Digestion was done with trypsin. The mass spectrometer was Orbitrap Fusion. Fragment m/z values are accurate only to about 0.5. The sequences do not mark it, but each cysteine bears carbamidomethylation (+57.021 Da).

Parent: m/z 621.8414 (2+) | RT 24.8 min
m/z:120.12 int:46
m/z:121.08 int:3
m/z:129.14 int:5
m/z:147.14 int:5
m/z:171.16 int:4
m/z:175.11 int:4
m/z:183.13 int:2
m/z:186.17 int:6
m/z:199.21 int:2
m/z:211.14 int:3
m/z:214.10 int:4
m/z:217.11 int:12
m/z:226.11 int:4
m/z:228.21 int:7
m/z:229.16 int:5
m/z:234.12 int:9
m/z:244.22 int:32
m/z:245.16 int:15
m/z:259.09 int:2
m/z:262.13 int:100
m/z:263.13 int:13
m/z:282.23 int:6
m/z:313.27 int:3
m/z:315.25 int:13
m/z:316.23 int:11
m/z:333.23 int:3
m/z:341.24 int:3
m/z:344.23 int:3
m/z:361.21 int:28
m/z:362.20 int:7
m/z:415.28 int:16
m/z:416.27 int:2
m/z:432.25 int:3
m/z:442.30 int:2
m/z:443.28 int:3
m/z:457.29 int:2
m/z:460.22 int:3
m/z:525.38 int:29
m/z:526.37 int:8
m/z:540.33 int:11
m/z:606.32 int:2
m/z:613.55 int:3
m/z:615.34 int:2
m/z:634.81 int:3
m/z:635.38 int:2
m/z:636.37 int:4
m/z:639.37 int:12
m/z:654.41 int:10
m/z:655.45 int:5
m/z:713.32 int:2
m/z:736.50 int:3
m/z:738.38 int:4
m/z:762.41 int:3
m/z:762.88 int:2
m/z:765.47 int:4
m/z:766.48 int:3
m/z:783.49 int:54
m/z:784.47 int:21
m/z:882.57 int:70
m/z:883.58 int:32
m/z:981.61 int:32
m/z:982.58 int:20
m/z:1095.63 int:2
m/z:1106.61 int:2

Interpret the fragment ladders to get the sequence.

Precursor at m/z 621.8414 and 2+, hence neutral mass 1241.668 Da.

Here is the y series, read from the C-terminus and starting from water plus a proton (19.018):
y1 147.14: +128.12 = K/Q
y2 244.22: +97.08 = P
y3 315.25: +71.03 = A
y5 525.38: +210.13 = a gap that could be L/I + P
y6 654.41: +129.03 = E
y7 783.49: +129.08 = E
y8 882.57: +99.08 = V
y9 981.61: +99.04 = V
y10 1095.63: +114.02 = N
Intact peptide (MH+) less the final y ion: 147.05 = F

b ions read from the N-terminal end; the starting point is a proton (1.007):
b2 262.13: +261.12 = a gap that could be C(+57.02) + T, or F + N, or M(+15.99) + N
b3 361.21: +99.08 = V
b4 460.22: +99.01 = V

That gives FNVVEE(210.13 Da)AP(K/Q); these steps do not settle the rest.

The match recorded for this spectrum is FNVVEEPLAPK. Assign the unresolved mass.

210.13: PL, 210.137 by calculation
Whole peptide: calculated 1241.666 Da, measured 1241.668.

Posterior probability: 99%
Explained peaks:
- 147.14: y1
- 244.22: y2
- 315.25: y3
- 525.38: y5
- 654.41: y6
- 783.49: y7
- 882.57: y8
- 981.61: y9
- 1095.63: y10
- 262.13: b2
- 361.21: b3
- 460.22: b4
- 129.14: y1-H2O
- 226.11: y2-H2O
- 636.37: y6-H2O
- 765.47: y7-H2O
- 344.23: b3-NH3
- 442.30: b4-H2O
- 443.28: b4-NH3
- 234.12: a2
- 333.23: a3
- 432.25: a4
- 362.20: b3 isotope
- 526.37: y5 isotope
- 655.45: y6 isotope
- 784.47: y7 isotope
- 883.58: y8 isotope
- 982.58: y9 isotope